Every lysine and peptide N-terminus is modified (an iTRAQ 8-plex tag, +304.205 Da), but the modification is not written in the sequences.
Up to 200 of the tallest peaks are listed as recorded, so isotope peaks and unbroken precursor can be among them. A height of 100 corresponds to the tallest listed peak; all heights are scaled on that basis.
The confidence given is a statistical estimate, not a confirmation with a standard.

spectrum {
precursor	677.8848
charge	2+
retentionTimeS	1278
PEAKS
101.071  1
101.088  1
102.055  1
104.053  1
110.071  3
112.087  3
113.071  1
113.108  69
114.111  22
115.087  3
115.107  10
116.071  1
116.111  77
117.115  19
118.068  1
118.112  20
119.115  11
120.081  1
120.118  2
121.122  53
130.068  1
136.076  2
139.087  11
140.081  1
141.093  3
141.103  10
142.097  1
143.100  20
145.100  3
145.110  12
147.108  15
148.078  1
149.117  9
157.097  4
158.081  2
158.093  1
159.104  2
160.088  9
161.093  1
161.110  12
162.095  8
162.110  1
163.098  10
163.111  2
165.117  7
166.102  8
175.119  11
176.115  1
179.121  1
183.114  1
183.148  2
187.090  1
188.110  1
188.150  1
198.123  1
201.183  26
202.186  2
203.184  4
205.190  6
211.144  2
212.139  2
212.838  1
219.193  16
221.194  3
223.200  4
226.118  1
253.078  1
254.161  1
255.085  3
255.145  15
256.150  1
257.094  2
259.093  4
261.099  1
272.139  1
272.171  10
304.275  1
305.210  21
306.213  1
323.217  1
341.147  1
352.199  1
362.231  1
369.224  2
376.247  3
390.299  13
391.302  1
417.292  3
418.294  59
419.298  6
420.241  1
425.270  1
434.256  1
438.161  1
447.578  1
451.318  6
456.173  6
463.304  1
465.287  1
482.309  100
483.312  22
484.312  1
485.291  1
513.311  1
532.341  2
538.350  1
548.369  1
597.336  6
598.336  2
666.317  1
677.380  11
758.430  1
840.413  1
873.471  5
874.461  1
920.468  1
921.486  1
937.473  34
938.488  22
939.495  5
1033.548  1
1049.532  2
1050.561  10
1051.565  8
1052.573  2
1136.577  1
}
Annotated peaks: y1 +R at 175.119, y2 +P at 272.171, y4 +PL at 482.309, y5 +D at 597.336, y7 +QD at 840.413, y8 +P at 937.473, b1 +I at 418.294, b4 +PQD at 758.430, b5 +D at 873.471, y1-17 at 158.093, y2-18 at 254.161, y2-17 at 255.145, y4-17 at 465.287, a1 at 390.299, int(PL-28) at 183.148, int(PQ-28) at 198.123, int(PL) at 211.144, int(PQ) at 226.118, int(PQD) at 341.147, int(PQDD) at 456.173, immonium Q at 101.071, immonium R-17 at 112.087, whole tag at 305.210, reporter ion at 113.108, reporter ion at 114.111, reporter ion at 115.107, reporter ion at 116.111, reporter ion at 117.115, reporter ion at 118.112, reporter ion at 119.115, reporter ion at 120.118, reporter ion at 121.122, y2-17 isotope at 256.150, whole tag isotope at 306.213, a1 isotope at 391.302, b1 isotope at 419.298, y4 isotope at 483.312, y4 2nd isotope at 484.312, y5 isotope at 598.336
Proposed sequence: IPQDDPLPR 99%
Modifications: only the fixed ones | Molecular formula: C53[13C]7H99N16[15N]O18 | Order taken from the database: Q3-D4, P6-L7

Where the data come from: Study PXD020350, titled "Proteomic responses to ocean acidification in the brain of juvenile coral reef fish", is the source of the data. Sample origin: Acanthochromis polyacanthus. Recorded for this sample: material: whole brain; time: juvenile, 5 weeks old; extract: protein, tryptic peptides, SCX fractionated; mixed channels: control and elevated CO2 (short-term, long-term, inter-generational) for sensitive and tolerant parental phenotypes. The sample was digested using trypsin. Data were collected on Q Exactive HF.